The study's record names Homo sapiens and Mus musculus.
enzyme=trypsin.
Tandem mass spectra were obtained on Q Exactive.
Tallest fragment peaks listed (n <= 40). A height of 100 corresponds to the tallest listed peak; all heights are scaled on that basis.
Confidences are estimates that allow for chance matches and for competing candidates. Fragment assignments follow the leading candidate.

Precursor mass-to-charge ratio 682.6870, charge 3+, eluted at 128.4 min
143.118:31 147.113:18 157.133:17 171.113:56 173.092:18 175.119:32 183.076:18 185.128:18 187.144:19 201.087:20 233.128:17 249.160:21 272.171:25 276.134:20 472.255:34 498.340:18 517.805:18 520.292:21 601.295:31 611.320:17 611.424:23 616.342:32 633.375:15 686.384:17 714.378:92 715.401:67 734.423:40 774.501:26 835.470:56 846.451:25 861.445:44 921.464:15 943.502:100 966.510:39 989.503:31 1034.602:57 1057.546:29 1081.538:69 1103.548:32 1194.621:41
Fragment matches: 175.119 (y1), 616.342 (y5), 846.451 (y7), 943.502 (y8), 472.255 (y8^2+), 1057.546 (y9), 601.295 (b5), 714.378 (b6), 861.445 (b7), 989.503 (b8), 1103.548 (b9), 686.384 (a6), 157.133 (int AI-CO), 173.092 (int EA-CO), 183.076 (int EA-H2O), 185.128 (int AI), 201.087 (int EA), 276.134 (int FQ)
Peptide: RIDDTIFQNPMVQEAIR (prob. 0.99)
Elemental formula: C88H144N26O28S; Matched intensity: 46%; Bonds covered: 8 of 16; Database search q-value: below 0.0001; Protein: E3 ubiquitin-protein ligase XIAP (XIAP, P98170); Protein positions: 365-381; Residues the ladder does not order: R1-T5, M11-V12, Q13-I16
Likely interfering peptide: VALDMTTLTIMR, charge 2, m/z 682.86; its peaks: 171.113 (b2), 520.292 (y4), 633.375 (y5), 734.423 (y6), 835.470 (y7), 966.510 (y8), 1081.538 (y9), 1194.621 (y10)